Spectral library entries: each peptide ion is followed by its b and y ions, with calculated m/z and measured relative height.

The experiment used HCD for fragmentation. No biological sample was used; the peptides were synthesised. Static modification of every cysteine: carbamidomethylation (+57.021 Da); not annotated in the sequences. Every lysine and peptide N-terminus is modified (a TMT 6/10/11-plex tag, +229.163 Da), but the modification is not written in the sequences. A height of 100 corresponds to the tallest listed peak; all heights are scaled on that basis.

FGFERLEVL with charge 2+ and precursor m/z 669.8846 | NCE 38
mz 132.102 intens 8 <y1>,
mz 231.170 intens 18 <y2>,
mz 377.239 intens 21 <b1>,
mz 433.740 intens 43 <b5++>,
mz 481.769 intens 11 <y8++>,
mz 490.282 intens 6 <b6++>,
mz 554.803 intens 100 <b7++>,
mz 581.328 intens 30 <b3>,
mz 604.337 intens 20 <b8++>,
mz 629.398 intens 19 <y5>,
mz 710.371 intens 24 <b4>,
mz 758.441 intens 3 <y6>,
mz 905.509 intens 4 <y7>,
mz 962.531 intens 45 <y8>,
mz 1108.599 intens 2 <b7>

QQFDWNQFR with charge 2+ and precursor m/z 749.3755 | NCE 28
mz 175.119 intens 21 <y1>,
mz 322.187 intens 5 <y2>,
mz 358.229 intens 28 <b1>,
mz 450.246 intens 3 <y3>,
mz 486.287 intens 15 <b2>,
mz 564.289 intens 3 <y4>,
mz 633.356 intens 8 <b3>,
mz 748.383 intens 88 <b4>,
mz 750.368 intens 100 <y5>,
mz 865.395 intens 4 <y6>,
mz 934.462 intens 6 <b5>,
mz 1012.464 intens 6 <y7>,
mz 1048.505 intens 5 <b6>,
mz 1140.522 intens 9 <y8>,
mz 1176.564 intens 5 <b7>,
mz 1323.632 intens 4 <b8>

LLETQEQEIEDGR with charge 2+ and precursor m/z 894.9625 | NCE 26
mz 175.119 intens 5 <y1>,
mz 232.140 intens 100 <y2>,
mz 343.254 intens 34 <b1>,
mz 347.167 intens 15 <y3>,
mz 456.338 intens 20 <b2>,
mz 476.210 intens 5 <y4>,
mz 585.381 intens 26 <b3>,
mz 589.294 intens 13 <y5>,
mz 686.429 intens 8 <b4>,
mz 718.337 intens 4 <y6>,
mz 814.487 intens 9 <b5>,
mz 846.395 intens 12 <y7>,
mz 943.530 intens 14 <b6>,
mz 975.438 intens 6 <y8>,
mz 1071.588 intens 6 <b7>,
mz 1103.496 intens 5 <y9>,
mz 1200.631 intens 14 <b8>,
mz 1204.544 intens 15 <y10>,
mz 1313.715 intens 6 <b9>,
mz 1333.587 intens 11 <y11>,
mz 1442.758 intens 6 <b10>,
mz 1446.671 intens 17 <y12>,
mz 1557.785 intens 27 <b11>,
mz 1614.806 intens 2 <b12>

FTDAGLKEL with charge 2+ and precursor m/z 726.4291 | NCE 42
mz 377.239 intens 40 <b1>,
mz 478.286 intens 13 <b2>,
mz 593.313 intens 100 <b3>,
mz 596.361 intens 14 <b7++>,
mz 618.402 intens 37 <y3>,
mz 660.882 intens 8 <b8++>,
mz 664.350 intens 20 <b4>,
mz 721.372 intens 43 <b5>,
mz 731.486 intens 11 <y4>,
mz 788.508 intens 22 <y5>,
mz 834.456 intens 21 <b6>,
mz 859.545 intens 41 <y6>,
mz 974.572 intens 10 <y7>,
mz 1075.620 intens 18 <y8>

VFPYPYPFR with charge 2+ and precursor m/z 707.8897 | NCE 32
mz 175.119 intens 23 <y1>,
mz 419.240 intens 9 <y3>,
mz 476.307 intens 81 <b2>,
mz 573.360 intens 3 <b3>,
mz 582.303 intens 2 <y4>,
mz 679.356 intens 15 <y5>,
mz 736.423 intens 40 <b4>,
mz 833.476 intens 2 <b5>,
mz 842.420 intens 6 <y6>,
mz 939.472 intens 100 <y7>,
mz 996.539 intens 21 <b6>,
mz 1240.660 intens 6 <b8>

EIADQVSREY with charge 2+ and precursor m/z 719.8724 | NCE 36
mz 182.081 intens 5 <y1>,
mz 311.124 intens 2 <y2>,
mz 359.213 intens 49 <b1>,
mz 467.225 intens 4 <y3>,
mz 472.297 intens 27 <b2>,
mz 543.334 intens 26 <b3>,
mz 554.257 intens 8 <y4>,
mz 564.814 intens 19 <b8++>,
mz 629.335 intens 10 <b9++>,
mz 653.325 intens 6 <y5>,
mz 658.361 intens 100 <b4>,
mz 781.384 intens 93 <y6>,
mz 786.419 intens 69 <b5>,
mz 885.488 intens 20 <b6>,
mz 896.411 intens 11 <y7>,
mz 967.448 intens 24 <y8>,
mz 972.520 intens 9 <b7>,
mz 1080.532 intens 31 <y9>

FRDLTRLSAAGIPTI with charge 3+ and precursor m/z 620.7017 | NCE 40
mz 132.102 intens 8 <y1>,
mz 233.150 intens 25 <y2>,
mz 324.687 intens 2 <b3++>,
mz 330.202 intens 23 <y3>,
mz 377.239 intens 2 <b1>,
mz 509.803 intens 4 <b6++>,
mz 533.340 intens 2 <b2>,
mz 609.861 intens 2 <b8++>,
mz 645.380 intens 4 <b9++>,
mz 648.367 intens 5 <b3>,
mz 664.383 intens 1 <y13++>,
mz 680.899 intens 11 <b10++>,
mz 709.409 intens 100 <b11++>,
mz 765.951 intens 12 <b12++>,
mz 842.498 intens 1 <y9>

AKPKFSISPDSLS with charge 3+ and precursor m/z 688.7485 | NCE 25
mz 106.050 intens 5 <y1>,
mz 219.134 intens 13 <y2>,
mz 329.736 intens 8 <b2++>,
mz 518.246 intens 23 <y5>,
mz 556.892 intens 5 <b4++>,
mz 605.278 intens 13 <y6>,
mz 630.426 intens 5 <b5++>,
mz 673.942 intens 8 <b6++>,
mz 730.484 intens 36 <b7++>,
mz 774.000 intens 69 <b8++>,
mz 880.040 intens 33 <b10++>,
mz 882.519 intens 3 <y12++>,
mz 923.556 intens 100 <b11++>,
mz 980.098 intens 13 <b12++>

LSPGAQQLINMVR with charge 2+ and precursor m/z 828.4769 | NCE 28
mz 175.119 intens 25 <y1>,
mz 274.187 intens 4 <y2>,
mz 343.254 intens 71 <b1>,
mz 405.228 intens 4 <y3>,
mz 430.286 intens 100 <b2>,
mz 519.271 intens 8 <y4>,
mz 613.837 intens 15 <y11++>,
mz 632.355 intens 4 <y5>,
mz 655.398 intens 10 <b5>,
mz 657.353 intens 16 <y12++>,
mz 783.456 intens 7 <b6>,
mz 873.497 intens 5 <y7>,
mz 911.515 intens 10 <b7>,
mz 1001.556 intens 8 <y8>,
mz 1129.615 intens 6 <y10>,
mz 1137.683 intens 8 <b9>,
mz 1226.667 intens 71 <y11>,
mz 1251.726 intens 8 <b10>,
mz 1313.699 intens 50 <y12>,
mz 1382.766 intens 5 <b11>,
mz 1481.835 intens 9 <b12>

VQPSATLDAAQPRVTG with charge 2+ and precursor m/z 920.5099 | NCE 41
mz 177.087 intens 2 <y2>,
mz 329.239 intens 100 <b1>,
mz 432.257 intens 2 <y4>,
mz 457.297 intens 67 <b2>,
mz 529.309 intens 27 <y5>,
mz 554.350 intens 1 <b3>,
mz 641.382 intens 8 <b4>,
mz 657.368 intens 4 <y6>,
mz 712.419 intens 10 <b5>,
mz 728.405 intens 6 <y7>,
mz 799.442 intens 78 <y8>,
mz 813.467 intens 8 <b6>,
mz 914.469 intens 6 <y9>,
mz 926.551 intens 2 <b7>,
mz 1027.553 intens 3 <y10>,
mz 1041.578 intens 11 <b8>,
mz 1112.615 intens 4 <b9>,
mz 1128.601 intens 4 <y11>,
mz 1183.652 intens 4 <b10>,
mz 1199.638 intens 3 <y12>,
mz 1286.670 intens 5 <y13>,
mz 1311.711 intens 2 <b11>,
mz 1383.723 intens 22 <y14>,
mz 1511.781 intens 3 <y15>

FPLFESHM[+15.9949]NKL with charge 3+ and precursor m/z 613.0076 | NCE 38
mz 377.239 intens 86 <b1>,
mz 444.252 intens 16 <y5++>,
mz 474.291 intens 9 <b2>,
mz 487.768 intens 14 <y6++>,
mz 489.360 intens 31 <y2>,
mz 544.292 intens 26 <b7++>,
mz 552.289 intens 4 <y7++>,
mz 587.375 intens 81 <b3>,
mz 603.403 intens 100 <y3>,
mz 617.810 intens 4 <b8++>,
mz 625.824 intens 4 <y8++>,
mz 674.831 intens 2 <b9++>,
mz 730.892 intens 11 <y10++>,
mz 734.444 intens 51 <b4>,
mz 750.438 intens 28 <y4>,
mz 863.486 intens 67 <b5>,
mz 887.497 intens 4 <y5>,
mz 950.518 intens 68 <b6>